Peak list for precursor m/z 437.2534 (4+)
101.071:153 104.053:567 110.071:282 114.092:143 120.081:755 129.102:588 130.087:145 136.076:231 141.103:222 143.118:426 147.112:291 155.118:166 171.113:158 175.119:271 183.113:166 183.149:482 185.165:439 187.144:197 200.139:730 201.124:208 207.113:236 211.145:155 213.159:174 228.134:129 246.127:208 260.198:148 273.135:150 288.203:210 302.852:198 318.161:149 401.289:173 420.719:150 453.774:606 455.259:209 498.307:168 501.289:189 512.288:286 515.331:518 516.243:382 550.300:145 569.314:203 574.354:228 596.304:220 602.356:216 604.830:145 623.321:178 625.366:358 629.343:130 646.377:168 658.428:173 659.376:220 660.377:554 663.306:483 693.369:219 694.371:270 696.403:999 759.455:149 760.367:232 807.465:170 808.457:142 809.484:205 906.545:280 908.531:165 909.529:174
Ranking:
  NIQQDKLPIALDHLK, secure, 99%
Modifications: none; Chemical formula: C78H132N22O23; Calculated mass: 1744.9836 Da; Error: +0.5 ppm; Share of listed intensity explained: 33%; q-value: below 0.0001
Assignments: 147.112 y1; 260.198 y2; 512.288 y4; 625.366 y5; 696.403 y6; 809.484 y7; 906.545 y8; 453.774 y8^2; 302.852 y8^3; 574.354 y10^2; 228.134 b2; 129.102 y1-H2O; 130.087 y1-NH3; 807.465 y14-H2O^2; 200.139 a2; 101.071 imm Q; 110.071 imm H
Probably co-isolated: TREEFMNLIR (3+), giving 175.119 y1; 288.203 y2; 401.289 y3; 515.331 y4; 516.243 b4; 663.306 b5

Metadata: Proteolysis was carried out with trypsin. These are HCD spectra acquired on Orbitrap Exploris 480.